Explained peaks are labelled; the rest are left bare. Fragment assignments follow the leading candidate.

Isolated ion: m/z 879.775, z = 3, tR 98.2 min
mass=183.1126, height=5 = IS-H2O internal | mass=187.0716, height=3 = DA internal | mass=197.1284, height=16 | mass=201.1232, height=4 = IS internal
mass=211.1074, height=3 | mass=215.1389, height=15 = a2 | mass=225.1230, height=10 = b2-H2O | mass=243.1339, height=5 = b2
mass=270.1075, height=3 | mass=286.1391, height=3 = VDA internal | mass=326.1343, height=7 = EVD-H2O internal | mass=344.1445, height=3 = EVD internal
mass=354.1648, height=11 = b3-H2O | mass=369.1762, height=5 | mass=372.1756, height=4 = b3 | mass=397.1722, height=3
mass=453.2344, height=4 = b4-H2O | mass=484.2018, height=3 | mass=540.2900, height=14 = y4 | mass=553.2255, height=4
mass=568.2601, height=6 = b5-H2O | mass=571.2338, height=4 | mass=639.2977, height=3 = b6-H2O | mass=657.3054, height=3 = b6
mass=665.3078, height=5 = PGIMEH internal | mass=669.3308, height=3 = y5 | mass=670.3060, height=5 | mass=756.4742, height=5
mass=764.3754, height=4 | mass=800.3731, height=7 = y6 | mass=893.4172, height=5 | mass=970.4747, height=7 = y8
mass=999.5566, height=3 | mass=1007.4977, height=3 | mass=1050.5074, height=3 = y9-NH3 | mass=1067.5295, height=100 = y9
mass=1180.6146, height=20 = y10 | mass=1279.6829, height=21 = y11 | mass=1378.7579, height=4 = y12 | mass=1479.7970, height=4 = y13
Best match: EIEVDAISDGETVVIPGIMEHVER [secure]
Formula: C113H185N29O41S
Calculated mass: 2636.3003 Da
Matched intensity: 81%
Bonds covered: 12 of 23
Source protein: Carbamoyl phosphate synthase large chain (carB, A0A0B6AD44)
Protein's organism: Priestia megaterium
Measured neutral mass: 2636.303 Da

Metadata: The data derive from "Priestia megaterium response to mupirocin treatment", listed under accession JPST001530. The biological source of the sample is Priestia megaterium NBRC 15308 = ATCC 14581. Sample conditions: strain: NBRC 15308 (ATCC 14581). Proteins were subjected to digestion with trypsin. MS/MS acquired on Q Exactive.